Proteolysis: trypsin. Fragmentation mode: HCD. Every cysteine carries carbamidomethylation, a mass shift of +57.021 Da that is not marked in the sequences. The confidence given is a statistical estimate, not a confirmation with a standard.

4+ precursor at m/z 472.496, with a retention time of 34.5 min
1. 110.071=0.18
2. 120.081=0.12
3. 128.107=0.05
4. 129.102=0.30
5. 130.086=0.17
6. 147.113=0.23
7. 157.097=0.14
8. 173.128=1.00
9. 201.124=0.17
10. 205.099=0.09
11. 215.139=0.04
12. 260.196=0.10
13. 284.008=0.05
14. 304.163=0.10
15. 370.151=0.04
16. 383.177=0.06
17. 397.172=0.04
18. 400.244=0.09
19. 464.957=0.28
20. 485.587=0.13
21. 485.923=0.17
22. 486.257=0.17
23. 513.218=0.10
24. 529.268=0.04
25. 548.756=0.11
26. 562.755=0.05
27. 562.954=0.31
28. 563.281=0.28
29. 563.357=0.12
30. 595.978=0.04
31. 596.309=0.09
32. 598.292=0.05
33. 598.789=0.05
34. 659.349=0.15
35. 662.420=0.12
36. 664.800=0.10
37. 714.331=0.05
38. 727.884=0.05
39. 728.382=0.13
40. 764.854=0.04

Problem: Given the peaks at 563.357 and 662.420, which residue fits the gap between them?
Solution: The interval measures 99.063 and matches valine (V), residue mass 99.068.

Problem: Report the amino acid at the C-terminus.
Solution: Lysine, K.

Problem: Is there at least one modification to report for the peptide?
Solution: The answer is no.

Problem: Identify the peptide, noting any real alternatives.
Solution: TVTMHKDSMGHVGFVIK, 99%

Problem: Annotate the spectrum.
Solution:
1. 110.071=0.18 H immonium
2. 120.081=0.12 F immonium
3. 128.107=0.05 ?
4. 129.102=0.30 y1-H2O
5. 130.086=0.17 y1-NH3
6. 147.113=0.23 y1
7. 157.097=0.14 internal VG
8. 173.128=1.00 a2
9. 201.124=0.17 b2
10. 205.099=0.09 ?
11. 215.139=0.04 ?
12. 260.196=0.10 y2
13. 284.008=0.05 ?
14. 304.163=0.10 internal VGF
15. 370.151=0.04 internal TMH
16. 383.177=0.06 ?
17. 397.172=0.04 ?
18. 400.244=0.09 y7^2
19. 464.957=0.28 ?
20. 485.587=0.13 y13^3
21. 485.923=0.17 y13^3 iso1
22. 486.257=0.17 y13^3 iso2
23. 513.218=0.10 ?
24. 529.268=0.04 y14^3
25. 548.756=0.11 ?
26. 562.755=0.05 ?
27. 562.954=0.31 y15^3
28. 563.281=0.28 ?
29. 563.357=0.12 y5
30. 595.978=0.04 y16^3
31. 596.309=0.09 y16^3 iso1
32. 598.292=0.05 ?
33. 598.789=0.05 ?
34. 659.349=0.15 y12^2
35. 662.420=0.12 y6
36. 664.800=0.10 ?
37. 714.331=0.05 ?
38. 727.884=0.05 y13^2
39. 728.382=0.13 ?
40. 764.854=0.04 b14^2

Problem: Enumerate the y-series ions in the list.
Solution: y1, y2, y5, y6, y7, y12, y13, y14, y15 and y16.

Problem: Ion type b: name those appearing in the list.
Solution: b2 and b14.

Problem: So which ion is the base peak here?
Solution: You are looking at a2 at m/z 173.128, which corresponds to the first 2 residues (TV), charge 1+, minus CO.